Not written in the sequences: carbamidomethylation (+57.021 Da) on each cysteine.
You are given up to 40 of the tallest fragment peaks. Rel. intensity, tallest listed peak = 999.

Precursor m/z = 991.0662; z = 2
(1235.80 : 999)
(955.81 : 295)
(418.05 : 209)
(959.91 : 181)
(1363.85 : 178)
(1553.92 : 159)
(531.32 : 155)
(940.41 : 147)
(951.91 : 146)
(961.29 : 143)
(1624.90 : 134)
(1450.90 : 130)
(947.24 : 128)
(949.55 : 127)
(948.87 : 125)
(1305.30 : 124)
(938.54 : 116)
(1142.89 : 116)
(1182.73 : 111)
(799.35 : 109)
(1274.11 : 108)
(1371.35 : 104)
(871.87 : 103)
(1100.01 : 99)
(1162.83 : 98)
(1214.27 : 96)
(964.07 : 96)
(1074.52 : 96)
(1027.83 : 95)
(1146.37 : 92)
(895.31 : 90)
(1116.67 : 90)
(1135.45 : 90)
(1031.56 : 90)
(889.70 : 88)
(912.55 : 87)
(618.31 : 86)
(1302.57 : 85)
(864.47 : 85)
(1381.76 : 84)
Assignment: [Formyl]-EIFLSQPILLELEAPLK
ID confidence: 90%
Modified residues: formylation on the N-terminus
Elemental formula: C94H153N19O27
Calculated monoisotopic mass: 1980.1183 Da
Bond coverage: 7 of 16
Order not fixed by the main ion series: E1-L4, P7-L9, E11-E13, P15-K17
Labelled peaks: 531.32 -> b4+, 618.31 -> b5+, 799.35 -> y7+, 912.55 -> y8+, 938.54 -> b8-H2O+, 1182.73 -> b10+, 1235.80 -> y11+, 1363.85 -> y12+, 1450.90 -> y13+, 1553.92 -> b13+, 1624.90 -> b14+

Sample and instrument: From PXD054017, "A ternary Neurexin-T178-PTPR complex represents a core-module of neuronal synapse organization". The study covers Mus musculus and Rattus norvegicus. Multi-epitope affinity purifications with many antibodies against synaptic proteins, using solubilized mouse brain membranes, were analysed by label-free MS to map trans-synaptic protein networks; IgG and target-knockout APs serve as negative controls. Knockdown of the tetraspanin T178B in cultured neurons tested its role in the Neurexin-T178-PTPR core module. The protein sample was treated with trypsin for digestion. These are CID spectra. Low-resolution MS/MS; allow 0.5 m/z on fragment masses.